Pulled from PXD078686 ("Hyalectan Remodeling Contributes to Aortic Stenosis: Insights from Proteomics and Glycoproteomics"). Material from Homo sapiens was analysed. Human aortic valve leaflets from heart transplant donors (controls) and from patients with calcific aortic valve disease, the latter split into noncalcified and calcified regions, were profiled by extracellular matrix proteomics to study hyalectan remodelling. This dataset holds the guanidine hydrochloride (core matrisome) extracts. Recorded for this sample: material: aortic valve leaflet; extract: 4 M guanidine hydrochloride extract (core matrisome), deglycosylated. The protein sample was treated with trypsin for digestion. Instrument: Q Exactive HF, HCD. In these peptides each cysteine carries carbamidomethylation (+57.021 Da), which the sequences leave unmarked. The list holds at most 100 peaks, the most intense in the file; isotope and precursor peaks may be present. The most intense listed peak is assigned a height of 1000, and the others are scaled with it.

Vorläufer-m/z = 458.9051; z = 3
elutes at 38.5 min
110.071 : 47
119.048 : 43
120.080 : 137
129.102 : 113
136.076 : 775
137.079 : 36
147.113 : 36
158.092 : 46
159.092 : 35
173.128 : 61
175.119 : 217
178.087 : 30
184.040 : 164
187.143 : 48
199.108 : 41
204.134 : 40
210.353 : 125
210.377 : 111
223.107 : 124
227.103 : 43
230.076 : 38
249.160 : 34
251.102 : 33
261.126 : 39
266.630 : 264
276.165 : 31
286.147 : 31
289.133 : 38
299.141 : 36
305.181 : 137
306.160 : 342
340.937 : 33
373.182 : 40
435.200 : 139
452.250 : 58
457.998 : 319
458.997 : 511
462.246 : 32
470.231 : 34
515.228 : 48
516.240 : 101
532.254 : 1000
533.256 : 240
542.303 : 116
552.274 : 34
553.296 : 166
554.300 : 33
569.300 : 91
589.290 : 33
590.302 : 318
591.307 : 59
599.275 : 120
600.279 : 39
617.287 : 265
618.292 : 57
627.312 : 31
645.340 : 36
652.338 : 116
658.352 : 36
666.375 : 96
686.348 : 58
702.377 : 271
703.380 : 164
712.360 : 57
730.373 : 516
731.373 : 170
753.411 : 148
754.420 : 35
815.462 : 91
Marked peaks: 158.092 y1-NH3, 175.119 y1, 199.108 internal PE-CO, 227.103 internal PE, 266.630 y4²⁺, 286.147 b2, 289.133 y2-NH3, 306.160 y2, 435.200 y3, 462.246 b8-NH3²⁺, 515.228 y4-NH3, 516.240 b4, 532.254 y4, 533.256 y4 M+1, 589.290 a5, 599.275 b5-H2O, 600.279 b5-H2O M+1, 617.287 b5, 618.292 b5 M+1, 645.340 y5, 702.377 a6, 703.380 a6 M+1, 712.360 b6-H2O, 730.373 b6, 731.373 b6 M+1
Top hit: ERTETLIPEMR (prob. 0.99)
Mods: none; Molecular formula: C57H99N17O20S; Calculated monoisotopic mass: 1373.6973 Da; Cleavages seen: 8 of 10; Protein: Versican core protein (VCAN, P13611); Residues: 685-695; Species: Homo sapiens; Order taken from the database: E1-R2, T3-E4